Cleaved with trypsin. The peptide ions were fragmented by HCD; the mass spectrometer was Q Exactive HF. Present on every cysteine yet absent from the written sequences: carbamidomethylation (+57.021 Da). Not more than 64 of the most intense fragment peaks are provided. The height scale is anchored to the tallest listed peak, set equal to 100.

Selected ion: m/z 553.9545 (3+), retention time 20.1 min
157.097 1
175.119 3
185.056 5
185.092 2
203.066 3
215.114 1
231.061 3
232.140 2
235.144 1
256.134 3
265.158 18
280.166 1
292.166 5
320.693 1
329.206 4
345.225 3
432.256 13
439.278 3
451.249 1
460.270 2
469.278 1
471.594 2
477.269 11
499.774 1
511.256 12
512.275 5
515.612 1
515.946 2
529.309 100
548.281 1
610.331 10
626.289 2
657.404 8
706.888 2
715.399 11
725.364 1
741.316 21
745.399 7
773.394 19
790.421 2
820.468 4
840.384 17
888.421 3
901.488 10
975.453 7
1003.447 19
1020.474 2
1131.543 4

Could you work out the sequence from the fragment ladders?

The precursor sits at m/z 553.9545 with charge 3+, so the neutral mass is 1658.842 Da.

The y ladder begins at 19.018 (water plus a proton) and is read from the C-terminus:
y1 175.119: +156.101 = R
y2 232.140: +57.021 = G
y3 345.225: +113.085 = L/I
y4 432.256: +87.031 = S
y5 529.309: +97.053 = P
y6 657.404: +128.095 = K
y7 820.468: +163.064 = Y
Difference between MH+ and the last y ion: 839.38 = a gap of unknown composition

For the b series, read from the N-terminus and start from a proton (1.007):
b2 231.061: +230.054 = possibly D + D
b(n) 626.289: +395.228 = a gap of unknown composition
b(n) 741.316: +115.027 = D
b(n) 840.384: +99.068 = V
b(n) 1003.447: +163.063 = Y
b(n) 1131.543: +128.096 = K

Combined: {230.054}{395.228}DVYKPSLGR. These steps give only the mass of each gap. I and L are not distinguished.

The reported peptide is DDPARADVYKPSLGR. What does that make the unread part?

DD accounts for the 230.054 gap (calc. 230.054).
PARA accounts for the 395.228 gap (calc. 395.228).
The whole peptide comes to 1658.838 Da, against 1658.842 measured.

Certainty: secure
Peak labels: 157.10: internal PS-CO | 175.12: y1+ | 185.09: internal PS | 203.07: a2+ | 215.11: y2-NH3+ | 231.06: b2+ | 232.14: y2+ | 265.16: y5++ | 292.17: internal YK | 320.69: y6-NH3++ | 329.21: y6++ | 345.23: y3+ | 432.26: y4+ | 460.27: y8++ | 477.27: y13+++ | 515.61: y14+++ | 515.95: y14+++ isotope | 529.31: y5+ | 548.28: parent-NH3+++ | 610.33: internal PARADV | 626.29: b6+ | 657.40: y6+ | 706.89: y13-NH3++ | 715.40: y13++ | 741.32: b7+ | 820.47: y7+ | 840.38: b8+ | 975.45: a9+ | 1003.45: b9+ | 1131.54: b10+